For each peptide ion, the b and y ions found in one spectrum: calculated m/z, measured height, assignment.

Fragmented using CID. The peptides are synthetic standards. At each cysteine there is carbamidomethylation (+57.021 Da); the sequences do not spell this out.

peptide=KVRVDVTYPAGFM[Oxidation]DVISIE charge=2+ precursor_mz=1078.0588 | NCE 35
348.177:113 <y3>
384.272:157 <b3>
461.261:247 <y4>
483.340:128 <b4>
560.329:291 <y5>
565.322:105 <b10++>
593.833:97 <b11++>
598.367:1559 <b5>
667.367:123 <b12++>
675.356:134 <y6>
697.436:1077 <b6>
740.884:215 <b13++>
798.398:1847 <b14++>
798.483:1847 <b7>
822.391:519 <y7>
847.932:2885 <b15++>
904.474:6625 <b16++>
947.990:3452 <b17++>
961.547:8886 <b8>
964.477:1030 <y17++>
969.460:218 <y8>
1004.532:9999 <b18++>
1014.011:1238 <y18++>
1026.481:373 <y9>
1058.599:513 <b9>
1097.518:192 <y10>
1129.636:1444 <b10>
1186.658:420 <b11>
1194.571:4877 <y11>
1333.726:820 <b12>
1357.634:892 <y12>
1458.682:387 <y13>
1480.762:371 <b13>
1557.750:230 <y14>
1595.789:923 <b14>
1672.777:24 <y15>
1694.857:726 <b15>
1771.846:39 <y16>
1807.941:172 <b16>
1927.947:61 <y17>

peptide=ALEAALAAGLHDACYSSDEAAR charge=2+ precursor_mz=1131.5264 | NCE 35
317.193:131 <y3>
385.208:192 <b4>
446.236:1664 <y4>
456.245:577 <b5>
509.788:434 <b11++>
561.263:524 <y5>
567.301:382 <b12++>
569.329:765 <b6>
622.746:347 <y11++>
640.366:827 <b7>
648.295:656 <y6>
691.276:560 <y12++>
711.404:437 <b8>
735.327:1744 <y7>
764.367:168 <b15++>
768.425:2356 <b9>
776.328:645 <y14++>
811.847:260 <y15++>
847.365:881 <y16++>
881.509:1402 <b10>
898.390:3567 <y8>
903.907:2210 <y17++>
939.426:1032 <y18++>
973.433:332 <b19++>
974.945:2329 <y19++>
1008.952:327 <b20++>
1018.568:2300 <b11>
1039.466:1327 <y20++>
1044.471:402 <b21++>
1058.421:3105 <y9>
1096.008:1452 <y21++>
1133.595:119 <b12>
1204.632:1662 <b13>
1244.485:5507 <y11>
1364.663:1189 <b14>
1381.544:9999 <y12>
1494.628:2519 <y13>
1527.726:1307 <b15>
1551.649:8749 <y14>
1614.758:355 <b16>
1622.686:4834 <y15>
1693.724:2868 <y16>
1701.790:217 <b17>
1806.807:1232 <y17>
1816.817:1650 <b18>
1877.845:271 <y18>
1945.860:804 <b19>
1948.882:84 <y19>

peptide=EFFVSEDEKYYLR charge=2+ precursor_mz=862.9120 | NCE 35
277.118:597 <b2>
288.203:189 <y2>
424.187:962 <b3>
436.237:42 <y6++>
451.266:1092 <y3>
493.751:174 <y7++>
523.255:202 <b4>
556.251:10 <b9++>
558.272:118 <y8++>
601.788:1784 <y9++>
610.287:97 <b5>
614.330:2319 <y4>
651.322:2031 <y10++>
719.314:80 <b11++>
724.856:4592 <y11++>
739.330:110 <b6>
742.425:1870 <y5>
775.856:19 <b12++>
798.391:1703 <y12++>
854.357:9999 <b7>
871.467:2169 <y6>
983.399:238 <b8>
986.494:2556 <y7>
1111.494:150 <b9>
1115.537:2179 <y8>
1202.569:8525 <y9>
1274.558:529 <b10>
1301.637:1833 <y10>
1437.621:170 <b11>
1448.706:606 <y11>
1550.705:227 <b12>
1595.774:5 <y12>